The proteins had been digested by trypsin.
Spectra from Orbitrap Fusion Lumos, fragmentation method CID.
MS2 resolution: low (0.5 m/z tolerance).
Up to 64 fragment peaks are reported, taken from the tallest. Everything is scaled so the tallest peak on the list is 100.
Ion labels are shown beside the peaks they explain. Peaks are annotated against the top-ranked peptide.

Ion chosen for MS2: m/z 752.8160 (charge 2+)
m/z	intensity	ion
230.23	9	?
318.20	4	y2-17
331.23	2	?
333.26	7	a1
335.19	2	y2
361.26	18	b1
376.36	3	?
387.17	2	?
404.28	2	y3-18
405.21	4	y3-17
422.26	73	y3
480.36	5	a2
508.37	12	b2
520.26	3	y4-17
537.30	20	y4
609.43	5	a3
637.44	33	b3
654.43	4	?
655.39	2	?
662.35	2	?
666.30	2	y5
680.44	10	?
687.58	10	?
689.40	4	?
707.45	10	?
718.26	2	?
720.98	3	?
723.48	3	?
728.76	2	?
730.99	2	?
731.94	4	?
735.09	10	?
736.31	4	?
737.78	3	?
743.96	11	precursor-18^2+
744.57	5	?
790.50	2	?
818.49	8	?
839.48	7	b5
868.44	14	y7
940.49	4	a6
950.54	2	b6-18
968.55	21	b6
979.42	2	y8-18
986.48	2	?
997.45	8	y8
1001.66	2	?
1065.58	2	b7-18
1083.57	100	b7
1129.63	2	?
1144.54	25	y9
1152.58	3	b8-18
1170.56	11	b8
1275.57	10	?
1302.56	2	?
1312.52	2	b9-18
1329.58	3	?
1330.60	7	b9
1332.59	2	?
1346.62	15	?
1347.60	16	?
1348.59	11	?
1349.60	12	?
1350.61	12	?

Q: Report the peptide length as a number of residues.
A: Residue count: 10.

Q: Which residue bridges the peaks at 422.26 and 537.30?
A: They sit 115.04 apart, and that matches aspartate (D) (residue mass 115.03).

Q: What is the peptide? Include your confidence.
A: [TMT6plex]-MFEDSEDSC[Carbamidomethyl]R (prob. 99%)

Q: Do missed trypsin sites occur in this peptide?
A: Zero.

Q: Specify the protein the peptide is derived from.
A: Nuclear body protein SP140-like protein (SP140L, Q9H930), residues 88 to 97.

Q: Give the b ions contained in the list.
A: b1, b2, b3, b5, b6, b7, b8 and b9.